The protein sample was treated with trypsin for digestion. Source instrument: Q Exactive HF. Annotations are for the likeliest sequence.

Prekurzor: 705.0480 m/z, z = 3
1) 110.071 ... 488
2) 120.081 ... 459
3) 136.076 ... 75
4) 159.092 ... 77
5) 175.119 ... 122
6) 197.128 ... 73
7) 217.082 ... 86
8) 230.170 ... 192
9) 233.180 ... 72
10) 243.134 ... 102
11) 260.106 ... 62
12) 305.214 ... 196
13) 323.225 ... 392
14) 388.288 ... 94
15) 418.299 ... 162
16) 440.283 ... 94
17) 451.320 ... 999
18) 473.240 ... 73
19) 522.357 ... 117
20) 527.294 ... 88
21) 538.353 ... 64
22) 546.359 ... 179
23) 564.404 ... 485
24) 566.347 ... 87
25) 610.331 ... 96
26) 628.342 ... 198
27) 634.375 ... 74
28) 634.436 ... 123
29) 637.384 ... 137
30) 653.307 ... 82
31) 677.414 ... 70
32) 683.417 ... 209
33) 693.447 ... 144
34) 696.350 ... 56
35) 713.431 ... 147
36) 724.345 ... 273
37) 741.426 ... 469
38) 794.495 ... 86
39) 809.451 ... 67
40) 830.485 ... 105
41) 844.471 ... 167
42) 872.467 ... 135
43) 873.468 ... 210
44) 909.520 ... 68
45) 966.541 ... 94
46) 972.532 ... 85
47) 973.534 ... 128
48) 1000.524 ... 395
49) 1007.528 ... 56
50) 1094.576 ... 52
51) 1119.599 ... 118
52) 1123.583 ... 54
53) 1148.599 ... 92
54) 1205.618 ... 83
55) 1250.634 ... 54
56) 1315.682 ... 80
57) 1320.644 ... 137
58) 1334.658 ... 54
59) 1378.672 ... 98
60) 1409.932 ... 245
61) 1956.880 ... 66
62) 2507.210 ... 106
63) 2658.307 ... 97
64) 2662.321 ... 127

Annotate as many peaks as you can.
451.320 y1, 564.404 y2, 693.447 y3, 794.495 y4, 909.520 y5, 966.541 y6, 527.294 b4, 628.342 b5, 741.426 b6, 872.467 b7, 1000.524 b8, 610.331 b5-H2O, 713.431 a6, 844.471 a7, 972.532 a8, 120.081 F immonium, 305.214 whole tag

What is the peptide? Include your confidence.
#1 REIQTLMQFGDTEIK(tmtpro), 0.99